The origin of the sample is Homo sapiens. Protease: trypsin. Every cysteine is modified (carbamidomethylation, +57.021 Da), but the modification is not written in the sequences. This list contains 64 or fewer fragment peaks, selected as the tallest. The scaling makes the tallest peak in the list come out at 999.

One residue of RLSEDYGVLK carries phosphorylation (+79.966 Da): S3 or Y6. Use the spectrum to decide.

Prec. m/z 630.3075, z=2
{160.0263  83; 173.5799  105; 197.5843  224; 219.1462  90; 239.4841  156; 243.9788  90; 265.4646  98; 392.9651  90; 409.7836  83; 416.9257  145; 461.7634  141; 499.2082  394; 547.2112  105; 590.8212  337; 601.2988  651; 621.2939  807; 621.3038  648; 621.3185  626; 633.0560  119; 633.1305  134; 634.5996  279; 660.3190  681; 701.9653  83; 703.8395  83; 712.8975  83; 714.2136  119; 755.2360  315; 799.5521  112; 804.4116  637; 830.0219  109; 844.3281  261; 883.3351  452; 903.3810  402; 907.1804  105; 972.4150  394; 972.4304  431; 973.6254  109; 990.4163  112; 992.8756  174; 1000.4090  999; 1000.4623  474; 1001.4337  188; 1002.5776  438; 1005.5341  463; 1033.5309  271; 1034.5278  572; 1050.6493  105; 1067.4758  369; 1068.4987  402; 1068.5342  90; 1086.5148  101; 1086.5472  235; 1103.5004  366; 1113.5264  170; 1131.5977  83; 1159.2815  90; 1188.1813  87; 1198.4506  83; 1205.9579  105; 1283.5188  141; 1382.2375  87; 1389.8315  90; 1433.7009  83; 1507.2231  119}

The modification must be on Y6, not on S3, to fit b5 at 601.2988 and y7 at 903.3810. RLSEDY[Phospho]GVLK, with Y6 as the site.

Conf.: 0.99
Peak assignments: y7 at 903.3810; y8 +S at 990.4163; y9 +L at 1103.5004; b5 at 601.2988; b6 +Y[Phospho] at 844.3281; b8 +GV at 1000.4090; y8-H2O at 972.4150; b7-H2O at 883.3351; precursor-H2O²⁺ at 621.3038